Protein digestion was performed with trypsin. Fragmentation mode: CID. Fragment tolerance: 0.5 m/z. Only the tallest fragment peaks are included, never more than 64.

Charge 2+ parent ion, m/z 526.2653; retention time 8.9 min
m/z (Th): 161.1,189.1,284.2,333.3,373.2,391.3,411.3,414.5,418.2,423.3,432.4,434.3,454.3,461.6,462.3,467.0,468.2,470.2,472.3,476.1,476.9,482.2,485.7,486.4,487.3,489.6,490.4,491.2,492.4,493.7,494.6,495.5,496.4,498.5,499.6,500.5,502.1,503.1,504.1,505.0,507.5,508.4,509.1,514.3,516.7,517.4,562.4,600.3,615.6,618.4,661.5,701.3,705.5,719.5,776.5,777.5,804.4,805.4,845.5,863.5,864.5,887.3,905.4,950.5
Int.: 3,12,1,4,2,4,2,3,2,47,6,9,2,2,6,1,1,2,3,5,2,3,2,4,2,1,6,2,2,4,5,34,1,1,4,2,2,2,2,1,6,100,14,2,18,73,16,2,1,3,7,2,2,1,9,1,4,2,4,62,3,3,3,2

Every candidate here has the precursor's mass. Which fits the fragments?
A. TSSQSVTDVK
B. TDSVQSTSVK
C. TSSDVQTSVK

Candidate C.

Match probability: 0.99
Fragment matches:
517.4  p-18^2
863.5  y_8
423.3  y_8-18^2
562.4  y_5
189.1  b_2
776.5  y_7
434.3  y_4
661.5  y_6
432.4  y_8^2
490.4  b_5
462.3  a_5
476.1  y_9^2
333.3  y_3
845.5  y_8-18
391.3  b_4
864.5  y_8 13C
472.3  b_5-18
618.4  b_6
491.2  b_5 13C
777.5  y_7 13C
719.5  b_7